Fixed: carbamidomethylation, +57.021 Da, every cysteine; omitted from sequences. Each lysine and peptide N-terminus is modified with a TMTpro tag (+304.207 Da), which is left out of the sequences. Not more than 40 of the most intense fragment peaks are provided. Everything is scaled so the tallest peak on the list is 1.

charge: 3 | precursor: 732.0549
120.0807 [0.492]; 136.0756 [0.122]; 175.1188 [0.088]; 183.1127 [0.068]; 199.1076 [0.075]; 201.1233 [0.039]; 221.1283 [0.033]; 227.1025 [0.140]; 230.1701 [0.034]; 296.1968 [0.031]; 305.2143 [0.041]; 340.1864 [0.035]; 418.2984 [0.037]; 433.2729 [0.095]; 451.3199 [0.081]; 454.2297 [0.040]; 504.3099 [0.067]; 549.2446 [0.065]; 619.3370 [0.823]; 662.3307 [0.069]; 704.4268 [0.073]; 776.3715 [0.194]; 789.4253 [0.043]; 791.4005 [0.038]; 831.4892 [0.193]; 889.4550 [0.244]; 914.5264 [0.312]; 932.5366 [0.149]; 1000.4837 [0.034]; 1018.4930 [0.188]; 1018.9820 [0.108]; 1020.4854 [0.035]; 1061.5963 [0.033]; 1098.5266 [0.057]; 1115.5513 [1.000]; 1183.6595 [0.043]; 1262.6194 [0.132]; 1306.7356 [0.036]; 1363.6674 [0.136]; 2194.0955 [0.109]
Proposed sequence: QADIVTFPEINLMNER
Conf.: confident
Runners-up: none in contention
PTMs: only the fixed ones; Molecular formula: C90[13C]7H157N23[15N]2O30S; Precursor mass error: +0.2 ppm; Cleavages seen: 12 of 15; Observed mass: 2193.143 Da; Order not fixed by the main ion series: I4-V5, M13-E15
Fragment matches: {"175.1188": "y1", "549.2446": "y4", "662.3307": "y5", "776.3715": "y6", "889.4550": "y7", "1018.4930": "y8", "1115.5513": "y9", "1262.6194": "y10", "1363.6674": "y11", "433.2729": "b1", "504.3099": "b2", "619.3370": "b3", "831.4892": "b5", "932.5366": "b6", "1000.4837": "y8-H2O", "1098.5266": "y9-NH3", "914.5264": "b6-H2O", "1061.5963": "b7-H2O", "183.1127": "internal VT-H2O", "199.1076": "internal PE-CO", "201.1233": "internal VT", "227.1025": "internal PE", "340.1864": "internal PEI", "454.2297": "internal PEIN", "120.0807": "Imm-F", "305.2143": "tag ion"}

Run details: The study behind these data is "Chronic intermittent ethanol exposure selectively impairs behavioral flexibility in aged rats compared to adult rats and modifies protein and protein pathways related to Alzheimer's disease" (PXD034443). In terms of species, the sample is from Rattus norvegicus. Sample details: material: hippocampus; time: young adult (8 weeks old at start); tmt mix: ethanol gavage and water gavage rats; fraction: 24. The proteins underwent trypsin digestion. The instrument in this experiment was Q Exactive HF.